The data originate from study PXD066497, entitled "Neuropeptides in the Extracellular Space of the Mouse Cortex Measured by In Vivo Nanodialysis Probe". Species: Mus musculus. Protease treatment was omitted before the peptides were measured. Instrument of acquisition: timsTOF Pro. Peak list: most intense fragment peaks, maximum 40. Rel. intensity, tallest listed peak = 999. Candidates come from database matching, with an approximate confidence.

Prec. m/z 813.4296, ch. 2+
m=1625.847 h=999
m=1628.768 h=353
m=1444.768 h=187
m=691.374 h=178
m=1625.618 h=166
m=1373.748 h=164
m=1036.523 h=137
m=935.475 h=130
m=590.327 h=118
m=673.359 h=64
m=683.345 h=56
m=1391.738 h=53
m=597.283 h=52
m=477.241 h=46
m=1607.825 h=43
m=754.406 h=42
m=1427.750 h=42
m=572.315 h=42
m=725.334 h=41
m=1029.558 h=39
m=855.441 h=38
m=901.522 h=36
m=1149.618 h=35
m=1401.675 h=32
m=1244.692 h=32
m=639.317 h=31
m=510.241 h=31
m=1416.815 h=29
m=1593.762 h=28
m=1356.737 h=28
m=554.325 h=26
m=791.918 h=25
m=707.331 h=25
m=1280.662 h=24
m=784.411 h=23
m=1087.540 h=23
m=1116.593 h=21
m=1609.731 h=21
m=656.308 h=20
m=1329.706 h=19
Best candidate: FSNKITPIQSKEAY
Posterior probability: 99%
Runners-up: n/a
Elemental formula: C74H116N18O23; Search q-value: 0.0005; Protein match: Adenylate kinase 4, mitochondrial (Ak4, Q9WUR9); Residues: 210-223; Species: Mus musculus; Residues whose order the peaks leave open: F1-S2, N3-K4, P7-I8
Fragment matches: b4 = 477.241, int(PIQSK) = 554.325, b5-H2O = 572.315, b5 = 590.327, y5 = 597.283, b6-H2O = 673.359, b6 = 691.374, y6-H2O = 707.331, y6 = 725.334, b8 = 901.522, y8 = 935.475, b9 = 1029.558, y9 = 1036.523, b10 = 1116.593, y10 = 1149.618, b11 = 1244.692, b12 = 1373.748, y12 = 1391.738, b13-NH3 = 1427.750, b13 = 1444.768, prec = 1625.847